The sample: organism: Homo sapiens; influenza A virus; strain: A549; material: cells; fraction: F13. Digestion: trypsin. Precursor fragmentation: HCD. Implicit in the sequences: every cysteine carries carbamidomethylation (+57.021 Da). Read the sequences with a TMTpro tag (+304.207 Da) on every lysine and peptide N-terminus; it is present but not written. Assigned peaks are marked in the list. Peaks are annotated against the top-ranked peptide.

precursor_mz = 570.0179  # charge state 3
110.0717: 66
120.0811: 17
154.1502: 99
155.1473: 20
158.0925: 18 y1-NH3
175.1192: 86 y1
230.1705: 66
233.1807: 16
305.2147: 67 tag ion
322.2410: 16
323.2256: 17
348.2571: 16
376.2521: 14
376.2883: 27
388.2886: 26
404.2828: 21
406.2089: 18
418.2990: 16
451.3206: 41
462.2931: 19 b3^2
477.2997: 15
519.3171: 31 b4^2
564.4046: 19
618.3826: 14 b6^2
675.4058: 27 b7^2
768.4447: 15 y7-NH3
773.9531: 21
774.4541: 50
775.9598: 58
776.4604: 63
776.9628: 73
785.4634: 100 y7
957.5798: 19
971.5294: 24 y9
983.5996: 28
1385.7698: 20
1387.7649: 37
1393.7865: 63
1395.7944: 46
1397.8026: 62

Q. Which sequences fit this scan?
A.
  KADNVVNIAR (near certain)

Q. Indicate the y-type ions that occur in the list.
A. y1, y7 and y9.

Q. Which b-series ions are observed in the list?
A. b3, b4, b6 and b7.

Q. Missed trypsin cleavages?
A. Uncut after K1; total 1.

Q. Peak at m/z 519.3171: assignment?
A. m/z 519.3171 represents b4^2, namely the first 4 residues (KADN), charge 2+.